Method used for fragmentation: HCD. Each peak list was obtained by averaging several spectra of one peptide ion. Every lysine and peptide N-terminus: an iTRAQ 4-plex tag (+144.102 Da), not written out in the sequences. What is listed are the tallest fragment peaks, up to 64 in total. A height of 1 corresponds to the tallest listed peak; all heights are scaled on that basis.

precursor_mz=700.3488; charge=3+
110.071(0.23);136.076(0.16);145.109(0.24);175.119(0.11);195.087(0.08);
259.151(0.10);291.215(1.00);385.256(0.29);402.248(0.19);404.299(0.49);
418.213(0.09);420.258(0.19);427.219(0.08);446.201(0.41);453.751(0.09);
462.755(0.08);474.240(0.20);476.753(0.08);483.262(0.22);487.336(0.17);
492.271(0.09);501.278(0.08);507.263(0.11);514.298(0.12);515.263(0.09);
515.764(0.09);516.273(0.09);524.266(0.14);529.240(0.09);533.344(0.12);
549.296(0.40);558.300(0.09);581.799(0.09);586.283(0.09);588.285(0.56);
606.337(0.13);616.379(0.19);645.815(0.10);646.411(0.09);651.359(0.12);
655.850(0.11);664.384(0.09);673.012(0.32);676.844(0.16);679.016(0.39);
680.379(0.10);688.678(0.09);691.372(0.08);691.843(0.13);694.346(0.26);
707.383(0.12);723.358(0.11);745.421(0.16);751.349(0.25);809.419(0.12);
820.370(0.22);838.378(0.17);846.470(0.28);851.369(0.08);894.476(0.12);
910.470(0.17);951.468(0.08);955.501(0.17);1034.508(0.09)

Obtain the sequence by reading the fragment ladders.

The precursor is at m/z 700.3488, its charge is 3+, and its neutral mass is 2098.025 Da.

y ladder, read from the C-terminal end, beginning with water plus a proton (19.018):
y1 291.215: +272.197 = K(+144.10)
y2 404.299: +113.084 = L/I
y4 680.379: +276.080 = a gap, perhaps E + M(+15.99)
y5 809.419: +129.040 = E
y6 910.470: +101.051 = T
Last y -> MH+ (whole peptide): 1188.56 = a gap, not read here

We read the b series from the N-terminus, starting from a proton (1.007):
b1 259.151: +258.144 = N with the terminal +144.10
b3 474.240: +215.089 = a gap, perhaps N + T, or Q + S
b4 588.285: +114.045 = N
b5 751.349: +163.064 = Y
b6 838.378: +87.029 = S
b7 951.468: +113.090 = L/I

Joining the ladders at b 951.468 and y 910.470: 238.10 = a gap, perhaps H + T

Reading, N- to C-terminus: N<gap 215.089>NYSL<gap 238.10>TE<gap 276.080>LK (unresolved stretches are given as masses). Leu and Ile weigh the same, so both are written L.

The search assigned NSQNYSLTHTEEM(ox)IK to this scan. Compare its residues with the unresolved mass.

SQ accounts for the 215.089 gap (calc. 215.091).
TH accounts for the 238.10 gap (calc. 238.107).
EM(ox) accounts for the 276.080 gap (calc. 276.078).
Peptide mass: 2098.024 Da (calculated).

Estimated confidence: secure
Annotation: 110.07 (imm(H)), 136.08 (imm(Y)), 145.11 (tag ion), 259.15 (b1), 291.22 (y1), 404.30 (y2), 474.24 (b3), 487.34 (y3-CH4SO), 492.27 (y7-CH4SO²⁺), 515.26 (y7-H2O²⁺), 515.76 (y7-H2O²⁺ 13C), 516.27 (y7-H2O²⁺ 13C2), 524.27 (y7²⁺), 586.28 (b9-H2O²⁺), 588.29 (b4), 616.38 (y4-CH4SO), 645.82 (b10²⁺), 679.02 (parent-CH4SO³⁺), 680.38 (y4), 694.35 (parent-H2O³⁺), 723.36 (a5), 745.42 (y5-CH4SO), 751.35 (b5), 809.42 (y5), 820.37 (b6-H2O), 838.38 (b6), 846.47 (y6-CH4SO), 910.47 (y6), 951.47 (b7), 1034.51 (b8-H2O)